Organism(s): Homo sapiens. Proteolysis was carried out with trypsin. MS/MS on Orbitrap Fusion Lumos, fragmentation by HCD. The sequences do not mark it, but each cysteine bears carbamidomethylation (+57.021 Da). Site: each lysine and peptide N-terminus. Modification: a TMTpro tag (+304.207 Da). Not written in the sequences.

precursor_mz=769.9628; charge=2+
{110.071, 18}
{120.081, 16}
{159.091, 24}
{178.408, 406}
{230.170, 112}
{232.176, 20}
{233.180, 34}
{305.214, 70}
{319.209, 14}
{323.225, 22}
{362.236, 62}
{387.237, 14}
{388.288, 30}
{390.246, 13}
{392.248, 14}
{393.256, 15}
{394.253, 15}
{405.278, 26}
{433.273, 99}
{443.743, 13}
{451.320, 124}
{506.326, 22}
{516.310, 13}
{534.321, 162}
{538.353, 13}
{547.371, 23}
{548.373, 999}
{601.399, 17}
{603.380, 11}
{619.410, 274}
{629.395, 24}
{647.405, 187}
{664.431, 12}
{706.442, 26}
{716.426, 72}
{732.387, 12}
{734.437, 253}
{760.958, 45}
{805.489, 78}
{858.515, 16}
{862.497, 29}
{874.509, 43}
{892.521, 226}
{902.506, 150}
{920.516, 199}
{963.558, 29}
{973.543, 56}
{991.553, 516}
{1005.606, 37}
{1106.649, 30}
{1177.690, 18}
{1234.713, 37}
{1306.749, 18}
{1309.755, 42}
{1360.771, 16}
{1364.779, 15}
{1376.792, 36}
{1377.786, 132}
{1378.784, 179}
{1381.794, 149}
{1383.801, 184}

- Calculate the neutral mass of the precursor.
  1537.911 Da, i.e. (m/z − 1.00728) × 2.

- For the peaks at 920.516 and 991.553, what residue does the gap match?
  With a residue mass of 71.037, alanine (A) matches the gap of 71.037.

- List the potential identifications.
  GATLSWAPK [0.99]

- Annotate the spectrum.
  159.091,imm(W)
305.214,cleaved tag
362.236,b(1)
405.278,a(2)
433.273,b(2)
451.320,y(1)
506.326,a(3)
516.310,b(3)-H2O
534.321,b(3)
548.373,y(2)
601.399,y(3)-H2O
619.410,y(3)
629.395,b(4)-H2O
647.405,b(4)
706.442,a(5)
716.426,b(5)-H2O
734.437,b(5)
760.958,precursor-H2O++
805.489,y(4)
874.509,y(5)-H2O
892.521,y(5)
902.506,b(6)-H2O
920.516,b(6)
963.558,a(7)
973.543,b(7)-H2O
991.553,b(7)
1005.606,y(6)
1106.649,y(7)
1177.690,y(8)

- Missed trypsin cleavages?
  Zero missed sites.

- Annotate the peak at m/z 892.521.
  The peak at m/z 892.521 is assigned to y(5), which represents the last 5 residues (SWAPK), charge 1+.